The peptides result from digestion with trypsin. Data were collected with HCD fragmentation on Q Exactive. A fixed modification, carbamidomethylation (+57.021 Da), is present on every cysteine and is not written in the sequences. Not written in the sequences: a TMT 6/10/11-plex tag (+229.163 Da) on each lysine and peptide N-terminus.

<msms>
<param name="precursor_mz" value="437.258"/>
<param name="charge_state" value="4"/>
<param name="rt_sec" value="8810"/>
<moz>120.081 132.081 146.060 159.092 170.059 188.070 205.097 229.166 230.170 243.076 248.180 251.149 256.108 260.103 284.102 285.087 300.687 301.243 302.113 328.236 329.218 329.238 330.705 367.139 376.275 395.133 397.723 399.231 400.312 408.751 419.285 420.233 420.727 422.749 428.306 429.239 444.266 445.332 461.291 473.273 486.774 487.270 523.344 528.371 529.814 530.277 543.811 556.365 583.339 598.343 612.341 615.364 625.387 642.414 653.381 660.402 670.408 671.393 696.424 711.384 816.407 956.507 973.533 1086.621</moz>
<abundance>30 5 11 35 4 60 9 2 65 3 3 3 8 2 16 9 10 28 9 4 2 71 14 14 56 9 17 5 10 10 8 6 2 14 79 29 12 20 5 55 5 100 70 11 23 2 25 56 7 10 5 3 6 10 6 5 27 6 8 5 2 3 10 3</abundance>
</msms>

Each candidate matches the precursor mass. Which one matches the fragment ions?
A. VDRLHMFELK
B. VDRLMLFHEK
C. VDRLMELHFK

The answer is C. Matches among the b and y ions: 5 for A, 6 for B and 13 for C.

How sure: 99%
Ion assignments:
120.08: immonium F
230.17: tag ion
251.15: LH internal
300.69: b(3)++
301.24: a(1)
329.24: b(1)
330.71: y(3)++
376.28: y(1)
422.75: b(5)++
444.27: b(2)
487.27: b(6)++
523.34: y(2)
530.28: RLME internal
543.81: b(7)++
583.34: b(3)-NH3
612.34: b(8)++
660.40: y(3)
696.42: b(4)-NH3
956.51: b(6)-NH3
973.53: b(6)
1086.62: b(7)